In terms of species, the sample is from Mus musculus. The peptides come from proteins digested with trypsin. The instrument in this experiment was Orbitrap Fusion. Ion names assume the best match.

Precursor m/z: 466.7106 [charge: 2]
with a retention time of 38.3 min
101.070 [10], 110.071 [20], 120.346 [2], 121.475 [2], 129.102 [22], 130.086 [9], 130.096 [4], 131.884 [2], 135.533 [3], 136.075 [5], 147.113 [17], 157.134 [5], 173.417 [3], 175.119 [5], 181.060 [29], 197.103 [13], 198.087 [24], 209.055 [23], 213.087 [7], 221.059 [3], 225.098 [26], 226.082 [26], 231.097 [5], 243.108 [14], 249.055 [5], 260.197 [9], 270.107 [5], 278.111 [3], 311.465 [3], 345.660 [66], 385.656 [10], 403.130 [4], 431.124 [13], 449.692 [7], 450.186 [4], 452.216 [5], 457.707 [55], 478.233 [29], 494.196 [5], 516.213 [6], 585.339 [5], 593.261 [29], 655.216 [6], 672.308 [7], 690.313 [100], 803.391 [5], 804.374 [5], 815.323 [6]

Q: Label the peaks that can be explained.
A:
m/z 147.113: y1
m/z 260.197: y2
m/z 478.233: y4
m/z 593.261: y5
m/z 690.313: y6
m/z 345.660: y6^2
m/z 243.108: b2
m/z 129.102: y1-H2O
m/z 130.086: y1-NH3
m/z 672.308: y6-H2O
m/z 225.098: b2-H2O
m/z 226.082: b2-NH3
m/z 494.196: b5-H2O
m/z 655.216: b6-H2O
m/z 101.070: a1
m/z 457.707: precursor-H2O^2
m/z 213.087: internal-PD
m/z 270.107: internal-PDG
m/z 431.124: internal-PDGC[Carboxymethyl]

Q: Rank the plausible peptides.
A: QNPDGC[Carboxymethyl]LK [probable]